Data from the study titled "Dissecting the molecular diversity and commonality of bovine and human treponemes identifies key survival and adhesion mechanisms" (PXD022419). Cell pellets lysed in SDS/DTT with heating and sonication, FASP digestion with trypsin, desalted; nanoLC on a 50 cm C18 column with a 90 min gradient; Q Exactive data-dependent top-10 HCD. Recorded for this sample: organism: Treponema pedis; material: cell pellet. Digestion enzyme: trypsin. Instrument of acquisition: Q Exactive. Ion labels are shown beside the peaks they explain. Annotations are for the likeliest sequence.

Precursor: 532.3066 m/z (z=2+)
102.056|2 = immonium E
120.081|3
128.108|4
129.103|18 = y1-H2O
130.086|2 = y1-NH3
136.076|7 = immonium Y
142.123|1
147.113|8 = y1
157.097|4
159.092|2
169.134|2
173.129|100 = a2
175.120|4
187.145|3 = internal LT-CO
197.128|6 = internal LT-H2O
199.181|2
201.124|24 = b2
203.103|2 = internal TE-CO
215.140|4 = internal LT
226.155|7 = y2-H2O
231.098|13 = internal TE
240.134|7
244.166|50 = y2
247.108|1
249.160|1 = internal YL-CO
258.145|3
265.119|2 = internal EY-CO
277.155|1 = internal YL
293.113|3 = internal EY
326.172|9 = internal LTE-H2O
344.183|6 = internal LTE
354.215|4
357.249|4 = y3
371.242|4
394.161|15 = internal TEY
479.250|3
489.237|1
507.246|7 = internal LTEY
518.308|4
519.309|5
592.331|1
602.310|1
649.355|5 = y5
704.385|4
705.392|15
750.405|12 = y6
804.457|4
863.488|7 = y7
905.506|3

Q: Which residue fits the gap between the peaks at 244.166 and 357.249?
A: The gap equals 113.083 and corresponds to leucine or isoleucine (L/I), which has a residue mass of 113.084.

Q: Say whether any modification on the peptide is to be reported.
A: No, nothing to report.

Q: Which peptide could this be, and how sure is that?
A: SLLTEYLPK
Estimated confidence: very high, 99%
Could also be: n/a
Looks chimeric with: GVTVWFPVR, charge 2, m/z 530.80; its peaks: 157.097: b2, 175.120: y1, 258.145: b3, 371.242: y3, 518.308: y4, 704.385: y5